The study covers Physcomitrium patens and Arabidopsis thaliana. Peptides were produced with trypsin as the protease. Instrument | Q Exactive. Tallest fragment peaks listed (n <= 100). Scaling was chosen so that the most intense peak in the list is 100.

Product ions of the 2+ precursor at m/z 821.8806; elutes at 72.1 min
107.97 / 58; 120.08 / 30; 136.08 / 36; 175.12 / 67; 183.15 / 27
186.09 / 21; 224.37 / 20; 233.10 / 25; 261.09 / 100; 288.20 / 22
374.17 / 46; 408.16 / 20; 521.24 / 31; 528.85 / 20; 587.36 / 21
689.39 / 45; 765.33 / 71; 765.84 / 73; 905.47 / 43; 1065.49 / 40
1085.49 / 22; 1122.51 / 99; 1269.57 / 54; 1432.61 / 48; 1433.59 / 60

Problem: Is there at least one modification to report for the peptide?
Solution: Reportable modification: yes; dioxidation on M3 and carbamidomethylation on C6.

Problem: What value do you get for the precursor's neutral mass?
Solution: It is 1641.747 Da, since (m/z − 1.00728) × 2 gives that value.

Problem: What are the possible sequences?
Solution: LPM(diox)FGC(cam)TDSSQVLR
Assignment confidence: 0.90

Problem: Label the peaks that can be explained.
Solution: [(120.08, "immonium F"), (175.12, "y1"), (183.15, "a2"), (233.10, "int PM(diox)-CO"), (261.09, "int PM(diox)"), (288.20, "y2"), (374.17, "b3"), (521.24, "b4"), (689.39, "y6"), (765.33, "y13²⁺"), (765.84, "y13²⁺ iso1"), (905.47, "y8"), (1065.49, "y9"), (1122.51, "y10"), (1269.57, "y11"), (1432.61, "y12")]